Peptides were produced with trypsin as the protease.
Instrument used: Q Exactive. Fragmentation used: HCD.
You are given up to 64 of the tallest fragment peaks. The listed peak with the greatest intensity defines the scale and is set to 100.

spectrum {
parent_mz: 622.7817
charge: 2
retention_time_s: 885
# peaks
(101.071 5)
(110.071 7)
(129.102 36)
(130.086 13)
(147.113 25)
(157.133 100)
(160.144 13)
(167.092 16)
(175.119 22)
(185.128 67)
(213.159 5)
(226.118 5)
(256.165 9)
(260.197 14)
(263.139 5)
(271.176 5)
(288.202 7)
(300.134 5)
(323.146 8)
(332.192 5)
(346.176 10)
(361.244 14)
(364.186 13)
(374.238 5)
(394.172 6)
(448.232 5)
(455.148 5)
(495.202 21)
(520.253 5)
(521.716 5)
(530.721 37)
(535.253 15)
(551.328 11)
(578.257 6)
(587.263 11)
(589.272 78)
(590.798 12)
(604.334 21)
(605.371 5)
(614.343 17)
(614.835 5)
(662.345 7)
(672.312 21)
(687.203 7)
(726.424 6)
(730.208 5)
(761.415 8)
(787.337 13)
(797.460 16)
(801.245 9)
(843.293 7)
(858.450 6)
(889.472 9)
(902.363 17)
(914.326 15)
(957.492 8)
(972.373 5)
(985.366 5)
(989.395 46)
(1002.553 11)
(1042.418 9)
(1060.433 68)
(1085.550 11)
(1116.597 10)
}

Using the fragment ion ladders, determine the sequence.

A neutral mass of 1243.549 Da follows from the precursor at m/z 622.7817 with charge 2+.

y ladder (C-terminus first), start = water + proton (19.018):
y1 147.113: +128.095 = K
y2 260.197: +113.084 = L/I
y4 535.253: +275.056 = a gap that could be C(+57.02) + D
y5 672.312: +137.059 = H
y6 787.337: +115.025 = D
y7 902.363: +115.026 = D
y8 989.395: +87.032 = S
y9 1060.433: +71.038 = A
Last y -> MH+ (whole peptide): 184.12 = a gap that could be A + L/I

We read the b series from the N-terminus, starting from a proton (1.007):
b2 185.128: +184.121 = a gap that could be A + L/I
b3 256.165: +71.037 = A
b ion 985.366: +729.201 = an unresolved gap
Subtract the last b ion from the whole peptide (MH+, less water): 241.18 = a gap that could be K + L/I

What the steps support is [184.121]ASDDH[275.056]LK; they leave the rest open. Read L as L or I.

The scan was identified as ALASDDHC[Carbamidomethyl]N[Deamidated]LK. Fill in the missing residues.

AL weighs 184.121, for the gap of 184.121.
C[Carbamidomethyl]N[Deamidated] weighs 275.058, for the gap of 275.056.
The peptide's calculated mass is 1243.550 Da.

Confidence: confident, 98%
Fragment ions:
H immonium: 110.071
y1-H2O: 129.102
y1-NH3: 130.086
y1: 147.113
a2: 157.133
b2: 185.128
b3: 256.165
y2: 260.197
y6^2: 394.172
int SDDH: 455.148
y8^2: 495.202
y9-H2O^2: 521.716
y9^2: 530.721
y4: 535.253
y10-H2O^2: 578.257
y10^2: 587.263
y5: 672.312
y6: 787.337
y7: 902.363
y8-NH3: 972.373
b9: 985.366
y8: 989.395
y9-H2O: 1042.418
y9: 1060.433